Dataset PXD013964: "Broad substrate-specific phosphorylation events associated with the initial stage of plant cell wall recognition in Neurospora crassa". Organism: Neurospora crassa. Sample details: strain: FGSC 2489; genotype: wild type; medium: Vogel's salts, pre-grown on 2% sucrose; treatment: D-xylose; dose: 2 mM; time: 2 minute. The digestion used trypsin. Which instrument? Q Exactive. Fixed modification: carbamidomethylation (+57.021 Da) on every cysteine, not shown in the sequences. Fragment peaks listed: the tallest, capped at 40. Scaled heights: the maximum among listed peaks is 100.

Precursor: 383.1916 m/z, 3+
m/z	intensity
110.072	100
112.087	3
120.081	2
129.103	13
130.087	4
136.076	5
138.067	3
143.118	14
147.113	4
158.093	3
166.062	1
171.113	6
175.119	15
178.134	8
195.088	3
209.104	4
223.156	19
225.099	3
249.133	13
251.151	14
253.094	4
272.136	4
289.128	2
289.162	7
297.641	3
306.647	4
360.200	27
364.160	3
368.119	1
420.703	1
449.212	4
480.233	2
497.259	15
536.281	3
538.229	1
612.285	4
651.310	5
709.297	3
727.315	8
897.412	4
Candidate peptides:
  HLGLDDHANR	0.99
Modified residues: none | Matched intensity: 86% | Neutral mass: 1146.553 Da | Order not fixed by the main ion series: H1-L2
Labelled peaks: imm. H at 110.072; y3 at 360.200; a2 at 223.156; y1 at 175.119; y4 at 497.259; internal LG-CO at 143.118; b2 at 251.151; y4 2+ at 249.133; y6 at 727.315; y2 at 289.162; internal LG at 171.113; b6 at 651.310; y8 2+ at 449.212; y5 at 612.285; y2-NH3 at 272.136; internal DH at 253.094; y5 2+ at 306.647; internal HA at 209.104; y8 at 897.412; y6 2+ at 364.160; y1-NH3 at 158.093; y5-H2O 2+ at 297.641; internal DH-CO at 225.099; imm. R-NH3 at 112.087; y6-H2O at 709.297; b5 at 536.281; y4-NH3 at 480.233; y7 2+ at 420.703; internal DDH at 368.119